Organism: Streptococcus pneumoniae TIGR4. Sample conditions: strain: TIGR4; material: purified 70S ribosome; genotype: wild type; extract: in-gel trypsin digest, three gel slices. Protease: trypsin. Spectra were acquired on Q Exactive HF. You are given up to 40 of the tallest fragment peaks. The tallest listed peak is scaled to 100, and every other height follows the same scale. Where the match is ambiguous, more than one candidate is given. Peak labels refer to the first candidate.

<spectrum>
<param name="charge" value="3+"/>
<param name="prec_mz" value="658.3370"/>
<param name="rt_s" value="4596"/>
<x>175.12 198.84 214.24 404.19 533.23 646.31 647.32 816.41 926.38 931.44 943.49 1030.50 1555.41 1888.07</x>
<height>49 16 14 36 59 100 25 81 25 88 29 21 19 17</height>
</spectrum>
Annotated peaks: y1 at 175.12, y3 at 404.19, y4 at 533.23, y5 at 646.31, y7 at 816.41, y8 at 931.44, b10 at 943.49, y9 at 1030.50
Match: AATANITSNVVDGLLENDR - good
Modified residues: none | Calculated monoisotopic mass: 1971.9861 Da | Matched intensity: 80% | Bond coverage: 7 of 18 | Protein: Oligopeptide-binding protein AliA (aliA, P35592) | Position in protein: 55-73